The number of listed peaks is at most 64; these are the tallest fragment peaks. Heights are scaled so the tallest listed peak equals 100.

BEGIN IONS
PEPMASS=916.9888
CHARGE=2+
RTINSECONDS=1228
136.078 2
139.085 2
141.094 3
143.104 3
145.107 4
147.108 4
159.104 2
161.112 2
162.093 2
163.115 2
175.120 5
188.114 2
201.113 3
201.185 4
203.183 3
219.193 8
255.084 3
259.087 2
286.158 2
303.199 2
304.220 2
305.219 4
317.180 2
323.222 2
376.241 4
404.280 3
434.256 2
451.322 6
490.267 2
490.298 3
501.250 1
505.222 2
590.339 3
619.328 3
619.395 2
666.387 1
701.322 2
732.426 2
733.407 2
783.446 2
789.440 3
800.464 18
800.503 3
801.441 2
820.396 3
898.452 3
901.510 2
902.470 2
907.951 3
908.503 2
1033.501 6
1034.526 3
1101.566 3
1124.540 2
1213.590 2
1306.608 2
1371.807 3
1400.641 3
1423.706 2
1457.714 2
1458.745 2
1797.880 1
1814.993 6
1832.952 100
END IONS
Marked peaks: y1 +R at 175.120 | y7 at 800.464 | y10 +GED at 1101.566 | y13 +NEL at 1457.714 | b2 +[+304.2054]-AN at 490.298 | b3 +E at 619.328 | b4 +L at 732.426 | b5 +G at 789.440 | b7 +ED at 1033.501 | y7-NH3 at 783.446 | y8-NH3 at 898.452
Candidate sequences:
1) [+304.2054]-ANELGEDPISLSQR, near certain
Monoisotopic mass: 1831.9583 Da
Bonds covered: 7 of 13
Measured neutral mass: 1831.963 Da
Stretches of unproven order: E6-D7, P8-Q13

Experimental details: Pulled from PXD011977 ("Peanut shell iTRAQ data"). The sample comes from Arachis hypogaea. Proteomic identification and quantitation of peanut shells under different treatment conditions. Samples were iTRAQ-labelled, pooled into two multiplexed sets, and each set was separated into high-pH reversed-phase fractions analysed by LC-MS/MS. Recorded for this sample: run type: fraction series; material: shell; extract: high-pH reversed-phase peptide fraction; itraq channels: mixed treatment conditions. The protease used was trypsin. What were the spectra measured on? TripleTOF 5600.